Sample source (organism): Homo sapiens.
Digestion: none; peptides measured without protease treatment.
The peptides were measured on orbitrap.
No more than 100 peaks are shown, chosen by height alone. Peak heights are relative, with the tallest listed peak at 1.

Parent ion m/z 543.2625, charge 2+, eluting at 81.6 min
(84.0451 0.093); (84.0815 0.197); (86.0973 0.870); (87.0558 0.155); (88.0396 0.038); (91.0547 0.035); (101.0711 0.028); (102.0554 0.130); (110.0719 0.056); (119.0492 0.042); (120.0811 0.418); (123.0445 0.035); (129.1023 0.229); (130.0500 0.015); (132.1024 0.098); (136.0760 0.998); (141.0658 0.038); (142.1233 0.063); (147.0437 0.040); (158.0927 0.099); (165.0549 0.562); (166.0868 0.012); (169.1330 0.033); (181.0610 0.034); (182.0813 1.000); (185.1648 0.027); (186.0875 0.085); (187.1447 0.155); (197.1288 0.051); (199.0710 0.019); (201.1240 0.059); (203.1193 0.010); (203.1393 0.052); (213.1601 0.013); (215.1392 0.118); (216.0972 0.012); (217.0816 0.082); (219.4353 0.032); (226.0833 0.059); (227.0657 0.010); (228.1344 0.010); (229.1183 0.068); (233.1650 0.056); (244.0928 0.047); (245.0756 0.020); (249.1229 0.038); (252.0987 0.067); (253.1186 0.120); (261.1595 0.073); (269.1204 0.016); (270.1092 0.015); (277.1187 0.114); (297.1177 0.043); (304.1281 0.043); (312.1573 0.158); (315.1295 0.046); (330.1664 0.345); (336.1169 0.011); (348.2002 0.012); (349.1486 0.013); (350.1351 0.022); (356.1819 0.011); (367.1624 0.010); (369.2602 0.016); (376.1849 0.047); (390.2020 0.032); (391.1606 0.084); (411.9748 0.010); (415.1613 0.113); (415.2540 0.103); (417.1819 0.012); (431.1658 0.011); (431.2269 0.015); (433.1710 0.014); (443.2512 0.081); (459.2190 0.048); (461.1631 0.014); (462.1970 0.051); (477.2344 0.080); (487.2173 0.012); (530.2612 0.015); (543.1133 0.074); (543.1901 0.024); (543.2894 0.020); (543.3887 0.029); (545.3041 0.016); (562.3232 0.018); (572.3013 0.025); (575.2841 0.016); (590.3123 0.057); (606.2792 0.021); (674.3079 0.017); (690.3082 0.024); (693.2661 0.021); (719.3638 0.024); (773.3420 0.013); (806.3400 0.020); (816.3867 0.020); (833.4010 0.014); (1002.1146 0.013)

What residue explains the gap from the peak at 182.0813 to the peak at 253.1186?
The observed gap, 71.0373, agrees with the residue mass of alanine (A), 71.0371.

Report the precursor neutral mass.
1084.510 Da. Working: subtract the proton mass 1.00728 from the m/z, then multiply by 2.

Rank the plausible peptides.
#1 LTDLFENAY (0.99)

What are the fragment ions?
mz,ion
182.0813,y1 +Y
253.1186,y2 +A
367.1624,y3 +N
215.1392,b2 +LT
330.1664,b3 +D
443.2512,b4 +L
719.3638,b6 +FE
833.4010,b7 +N
349.1486,y3-H2O
350.1351,y3-NH3
197.1288,b2-H2O
312.1573,b3-H2O
187.1447,a2
415.2540,a4
158.0927,internal NA-CO
186.0875,internal NA
199.0710,internal TD-H2O
201.1240,internal DL-CO
216.0972,internal EN-CO
217.0816,internal TD
226.0833,internal EN-H2O
229.1183,internal DL
233.1650,internal LF-CO
244.0928,internal EN
249.1229,internal FE-CO
261.1595,internal LF
277.1187,internal FE
297.1177,internal ENA-H2O
315.1295,internal ENA
376.1849,internal DLF
390.2020,internal LFE
391.1606,internal FEN
462.1970,internal FENA
477.2344,internal TDLF
84.0451,immonium E-H2O
86.0973,immonium L/I
87.0558,immonium N
88.0396,immonium D
102.0554,immonium E
120.0811,immonium F
136.0760,immonium Y

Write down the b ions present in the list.
b2, b3, b4, b6 and b7.